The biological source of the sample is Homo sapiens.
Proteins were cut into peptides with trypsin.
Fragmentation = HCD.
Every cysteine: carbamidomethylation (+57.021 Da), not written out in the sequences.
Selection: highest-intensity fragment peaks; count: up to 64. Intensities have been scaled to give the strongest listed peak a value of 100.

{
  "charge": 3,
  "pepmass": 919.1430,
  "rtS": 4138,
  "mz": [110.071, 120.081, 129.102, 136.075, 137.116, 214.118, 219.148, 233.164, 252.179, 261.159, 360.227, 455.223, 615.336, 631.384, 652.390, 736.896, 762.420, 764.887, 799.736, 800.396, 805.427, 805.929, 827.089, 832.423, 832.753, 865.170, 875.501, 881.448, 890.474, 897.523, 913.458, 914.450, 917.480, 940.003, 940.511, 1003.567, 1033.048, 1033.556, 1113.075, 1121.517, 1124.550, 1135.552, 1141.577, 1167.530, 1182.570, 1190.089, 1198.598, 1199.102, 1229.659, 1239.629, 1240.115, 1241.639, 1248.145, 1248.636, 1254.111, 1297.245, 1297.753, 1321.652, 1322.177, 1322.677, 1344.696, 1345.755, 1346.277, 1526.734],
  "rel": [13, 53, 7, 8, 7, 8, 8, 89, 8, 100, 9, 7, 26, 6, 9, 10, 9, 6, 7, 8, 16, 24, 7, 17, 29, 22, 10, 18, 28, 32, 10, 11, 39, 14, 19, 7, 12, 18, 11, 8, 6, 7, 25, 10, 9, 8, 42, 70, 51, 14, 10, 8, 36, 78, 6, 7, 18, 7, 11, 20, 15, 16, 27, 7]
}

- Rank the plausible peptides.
  IFVNGCWVGIHKDPEQLMNTLRK 0.99

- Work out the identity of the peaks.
  631.384 y5, 762.420 y6, 875.501 y7, 1003.567 y8, 1229.659 y10, 615.336 y10++, 1344.696 y11, 736.896 y12++, 805.427 y13++, 890.474 y15++, 940.003 y16++, 1033.048 y17++, 1113.075 y18++, 1141.577 y19++, 1198.598 y20++, 1248.145 y21++, 832.423 y21+++, 1321.652 y22++, 881.448 y22+++, 261.159 b2, 360.227 b3, 1526.734 b13, 129.102 y1-H2O, 1190.089 y20-NH3++, 1239.629 y21-NH3++, 233.164 a2, 913.458 precursor-NH3+++, 214.118 internal VN, 110.071 H immonium, 120.081 F immonium, 805.929 y13++ M+1, 832.753 y21+++ M+1, 940.511 y16++ M+1, 1033.556 y17++ M+1, 1199.102 y20++ M+1, 1248.636 y21++ M+1